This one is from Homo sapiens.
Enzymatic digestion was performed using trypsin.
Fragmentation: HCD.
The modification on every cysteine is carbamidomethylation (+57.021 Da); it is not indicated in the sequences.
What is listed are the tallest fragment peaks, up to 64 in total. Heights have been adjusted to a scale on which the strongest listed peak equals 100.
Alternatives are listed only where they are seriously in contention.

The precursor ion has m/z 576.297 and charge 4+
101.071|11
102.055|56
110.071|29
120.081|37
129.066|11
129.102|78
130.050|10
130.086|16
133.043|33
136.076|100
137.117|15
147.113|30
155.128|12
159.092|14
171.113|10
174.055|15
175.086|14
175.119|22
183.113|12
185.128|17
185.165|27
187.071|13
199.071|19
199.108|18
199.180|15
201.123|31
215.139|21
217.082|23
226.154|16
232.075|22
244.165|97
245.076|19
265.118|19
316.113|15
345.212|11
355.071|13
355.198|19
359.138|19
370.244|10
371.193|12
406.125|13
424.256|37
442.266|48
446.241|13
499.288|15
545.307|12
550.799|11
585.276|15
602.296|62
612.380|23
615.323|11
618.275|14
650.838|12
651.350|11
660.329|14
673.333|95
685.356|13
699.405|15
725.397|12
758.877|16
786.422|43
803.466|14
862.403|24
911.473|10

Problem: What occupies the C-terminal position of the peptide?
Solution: Lysine (K).

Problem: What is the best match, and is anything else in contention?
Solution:
1. KLQELSSKADEASELACPTPK (99%)

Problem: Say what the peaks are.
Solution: 244.165: y2 | 673.333: y6 | 129.102: y1-18 | 602.296: y5 | 102.055: E immonium | 442.266: y4 | 424.256: y4-18 | 133.043: C(cam) immonium | 147.113: y1 | 359.138: internal CPT | 758.877: b14^2 | 226.154: y2-18 | 130.086: y1-17 | 499.288: b4 | 699.405: b6 | 316.113: internal ADE | 585.276: y5-17 | 685.356: b13-18^2 | 371.193: internal LQE | 650.838: b12^2 | 615.323: b11^2 | 345.212: y3 | 101.071: Q immonium | 550.799: b10^2 | 370.244: b3